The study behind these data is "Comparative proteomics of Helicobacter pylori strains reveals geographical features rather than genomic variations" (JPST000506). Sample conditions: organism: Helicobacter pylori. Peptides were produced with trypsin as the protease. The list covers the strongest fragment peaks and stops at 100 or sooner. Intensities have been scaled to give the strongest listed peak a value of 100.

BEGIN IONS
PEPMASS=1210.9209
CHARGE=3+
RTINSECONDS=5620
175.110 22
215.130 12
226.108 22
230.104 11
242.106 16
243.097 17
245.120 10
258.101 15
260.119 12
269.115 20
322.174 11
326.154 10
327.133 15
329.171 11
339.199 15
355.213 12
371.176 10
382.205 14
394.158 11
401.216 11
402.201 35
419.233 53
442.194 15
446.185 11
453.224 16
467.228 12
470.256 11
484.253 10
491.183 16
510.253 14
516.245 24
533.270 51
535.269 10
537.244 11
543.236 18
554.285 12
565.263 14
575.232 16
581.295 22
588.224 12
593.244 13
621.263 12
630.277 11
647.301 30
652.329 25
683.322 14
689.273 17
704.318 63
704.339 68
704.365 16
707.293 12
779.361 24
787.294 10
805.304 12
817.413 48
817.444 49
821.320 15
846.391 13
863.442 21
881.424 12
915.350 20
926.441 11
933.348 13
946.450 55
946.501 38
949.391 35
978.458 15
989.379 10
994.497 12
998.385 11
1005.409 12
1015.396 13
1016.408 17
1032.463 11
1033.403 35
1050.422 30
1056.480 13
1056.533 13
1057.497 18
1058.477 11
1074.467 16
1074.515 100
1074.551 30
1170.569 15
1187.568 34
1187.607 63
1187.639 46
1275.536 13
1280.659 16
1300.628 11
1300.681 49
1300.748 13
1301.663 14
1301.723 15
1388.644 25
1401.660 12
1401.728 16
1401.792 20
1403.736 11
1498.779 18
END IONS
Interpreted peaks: 419.233 y3, 533.270 y4, 704.339 y6, 817.413 y7, 946.450 y8, 1074.515 y9, 1187.607 y10, 1300.681 y11, 1401.728 y12, 260.119 b3, 446.185 b5, 593.244 b6, 707.293 b7, 821.320 b8, 949.391 b9, 1050.422 b10, 1275.536 b12, 1388.644 b13, 402.201 y3-NH3, 516.245 y4-NH3, 1056.533 y9-H2O, 1057.497 y9-NH3, 1170.569 y10-NH3, 1498.779 y13-NH3, 242.106 b3-H2O, 575.232 b6-H2O, 689.273 b7-H2O, 1033.403 b10-NH3, 339.199 PQL internal, 491.183 DFNN internal
Candidate: TSAADFNNQTPQLDQAQTLANTLIQELGNNPFR 80%; TSAADFNNQTPQINQAQTLANTLIQELGNNPFR with an M+1 precursor 10%
Another sequence also explains some of the peaks.
Precursor neutral mass: 3629.741 Da